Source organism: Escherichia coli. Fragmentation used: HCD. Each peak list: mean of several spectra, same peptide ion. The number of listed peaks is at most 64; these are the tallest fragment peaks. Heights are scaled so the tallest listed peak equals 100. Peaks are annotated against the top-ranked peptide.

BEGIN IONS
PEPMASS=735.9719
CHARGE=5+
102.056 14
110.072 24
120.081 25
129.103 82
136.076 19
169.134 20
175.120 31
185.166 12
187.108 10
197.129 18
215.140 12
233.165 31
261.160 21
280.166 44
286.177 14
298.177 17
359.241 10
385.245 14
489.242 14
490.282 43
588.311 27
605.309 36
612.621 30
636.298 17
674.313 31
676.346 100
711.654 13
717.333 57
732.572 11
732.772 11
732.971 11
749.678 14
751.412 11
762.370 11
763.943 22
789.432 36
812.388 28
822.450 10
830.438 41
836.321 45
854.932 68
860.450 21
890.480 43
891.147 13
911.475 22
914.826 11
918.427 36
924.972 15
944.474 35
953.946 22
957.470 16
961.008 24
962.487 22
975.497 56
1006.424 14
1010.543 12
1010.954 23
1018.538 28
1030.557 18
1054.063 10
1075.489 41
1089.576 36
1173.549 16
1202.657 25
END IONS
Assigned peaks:
- y1, 175.120
- y3, 359.241
- y4, 490.282
- y5, 605.309
- y6, 676.346
- y7, 789.432
- y8, 890.480
- y9, 1018.538
- y10, 1089.576
- y11, 1202.657
- y14²⁺, 763.943
- b6, 836.321
- b8, 1006.424
- b14²⁺, 812.388
- b16²⁺, 918.427
- b16³⁺, 612.621
- b17²⁺, 953.946
- b17³⁺, 636.298
- b18³⁺, 674.313
- b19²⁺, 1075.489
- b19³⁺, 717.333
- b20³⁺, 749.678
- b21²⁺, 1173.549
- parent-NH3⁵⁺, 732.572
- int. PV-CO, 169.134
- int. PV, 197.129
- int. TI, 215.140
- int. TIA, 286.177
- imm E, 102.056
- imm H, 110.072
- imm F, 120.081
- parent-NH3⁵⁺ 13C, 732.772
- parent-NH3⁵⁺ 13C2, 732.971
Top candidate: RC(cam)PFC(cam)DVAHGRPVAPDANEPVKLAQTIADMALR, almost certain
PTMs: carbamidomethylation on C2 and carbamidomethylation on C5
Elemental formula: C157H255N49O47S3
Monoisotopic mass: 3674.8232 Da
Explained intensity: 55%
Organism: Escherichia coli